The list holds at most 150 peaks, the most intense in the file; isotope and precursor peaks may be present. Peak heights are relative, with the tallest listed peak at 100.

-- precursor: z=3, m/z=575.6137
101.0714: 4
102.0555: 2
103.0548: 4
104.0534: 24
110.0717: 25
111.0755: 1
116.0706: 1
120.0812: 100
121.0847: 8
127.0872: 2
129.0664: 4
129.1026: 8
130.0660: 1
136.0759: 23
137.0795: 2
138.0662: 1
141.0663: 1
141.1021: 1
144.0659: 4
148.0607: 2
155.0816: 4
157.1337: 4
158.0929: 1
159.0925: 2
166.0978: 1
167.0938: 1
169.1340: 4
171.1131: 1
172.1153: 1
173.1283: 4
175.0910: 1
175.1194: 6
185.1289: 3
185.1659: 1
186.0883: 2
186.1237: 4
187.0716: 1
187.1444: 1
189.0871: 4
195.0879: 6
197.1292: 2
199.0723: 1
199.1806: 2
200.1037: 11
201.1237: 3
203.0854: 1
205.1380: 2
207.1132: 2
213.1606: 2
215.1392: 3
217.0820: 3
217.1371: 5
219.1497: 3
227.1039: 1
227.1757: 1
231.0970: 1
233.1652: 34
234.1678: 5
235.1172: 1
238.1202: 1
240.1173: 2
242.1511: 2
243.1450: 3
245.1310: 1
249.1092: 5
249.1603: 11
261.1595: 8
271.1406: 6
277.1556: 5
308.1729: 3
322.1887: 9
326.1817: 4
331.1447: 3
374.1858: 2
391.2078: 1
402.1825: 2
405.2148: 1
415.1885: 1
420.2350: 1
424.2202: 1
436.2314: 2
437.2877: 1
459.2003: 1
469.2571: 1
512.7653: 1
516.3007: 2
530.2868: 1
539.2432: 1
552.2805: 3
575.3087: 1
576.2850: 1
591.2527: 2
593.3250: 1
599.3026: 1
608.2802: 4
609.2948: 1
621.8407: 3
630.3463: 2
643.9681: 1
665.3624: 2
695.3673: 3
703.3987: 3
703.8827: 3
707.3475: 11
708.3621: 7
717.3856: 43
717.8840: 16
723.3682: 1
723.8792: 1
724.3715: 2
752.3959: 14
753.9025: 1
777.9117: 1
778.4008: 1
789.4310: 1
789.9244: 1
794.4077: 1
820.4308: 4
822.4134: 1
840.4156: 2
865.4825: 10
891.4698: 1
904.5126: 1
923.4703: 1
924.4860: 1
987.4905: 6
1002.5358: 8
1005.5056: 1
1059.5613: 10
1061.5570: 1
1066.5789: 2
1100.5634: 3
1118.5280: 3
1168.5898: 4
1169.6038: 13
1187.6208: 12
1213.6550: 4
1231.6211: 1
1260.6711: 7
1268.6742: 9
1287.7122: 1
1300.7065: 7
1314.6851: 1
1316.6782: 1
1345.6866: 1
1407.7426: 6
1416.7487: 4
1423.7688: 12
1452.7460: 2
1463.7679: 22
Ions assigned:
ion	m/z
y1 +R	175.1194
y4 +W[Dioxidation]QS	608.2802
y5 +V	707.3475
y6 +I	820.4308
y7 +A	891.4698
y8 +N	1005.5056
b2 +DT	217.0820
y1-NH3	158.0929
y4-NH3	591.2527
b2-H2O	199.0723
b6-H2O	539.2432
a2	189.0871
imm Q	101.0714
imm Y	136.0759
imm W	159.0925
imm Y isotope	137.0795
Top candidate: DTGSPVYNAIVW[Dioxidation]QSR
How sure: 0.40
Precursor neutral mass: 1723.819 Da

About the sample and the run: Organism: Bacillus subtilis subsp. subtilis str. 168. Sample conditions: strain: 168. The protease here was trypsin. The mass spectrometer was Q Exactive.